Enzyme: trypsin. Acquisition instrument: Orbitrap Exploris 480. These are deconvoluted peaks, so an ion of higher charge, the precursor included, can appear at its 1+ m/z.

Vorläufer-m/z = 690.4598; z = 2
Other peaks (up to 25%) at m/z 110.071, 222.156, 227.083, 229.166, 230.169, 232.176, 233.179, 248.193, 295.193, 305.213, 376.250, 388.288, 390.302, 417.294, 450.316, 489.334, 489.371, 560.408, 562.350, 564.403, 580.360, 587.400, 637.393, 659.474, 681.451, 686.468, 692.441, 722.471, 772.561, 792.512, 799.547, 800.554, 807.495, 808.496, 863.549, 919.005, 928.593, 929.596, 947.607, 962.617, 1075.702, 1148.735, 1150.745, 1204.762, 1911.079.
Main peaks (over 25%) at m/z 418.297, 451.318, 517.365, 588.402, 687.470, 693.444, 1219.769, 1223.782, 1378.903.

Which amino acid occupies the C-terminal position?
K, that is, lysine.

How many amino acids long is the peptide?
The peptide is 7 residues long.

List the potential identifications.
[+304.2071]-LVAVLEK[+304.2071], 0.99

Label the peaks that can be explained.
m/z 305.213: cleaved tag
m/z 390.302: a1
m/z 418.297: b1
m/z 451.318: y1
m/z 489.371: a2
m/z 517.365: b2
m/z 560.408: a3
m/z 562.350: y2-H2O
m/z 580.360: y2
m/z 588.402: b3
m/z 659.474: a4
m/z 681.451: parent-H2O²⁺
m/z 687.470: b4
m/z 693.444: y3
m/z 772.561: a5
m/z 792.512: y4
m/z 800.554: b5
m/z 863.549: y5
m/z 929.596: b6
m/z 962.617: y6

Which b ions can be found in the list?
b1, b2, b3, b4, b5 and b6.

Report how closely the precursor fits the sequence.
By calculation the m/z is 690.4595, which means an error of +0.4 ppm.

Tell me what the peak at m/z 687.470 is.
Ion b4 is the peak at m/z 687.470: the first 4 residues (LVAV), charge 1+.

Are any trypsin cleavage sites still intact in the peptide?
Missed sites: 0.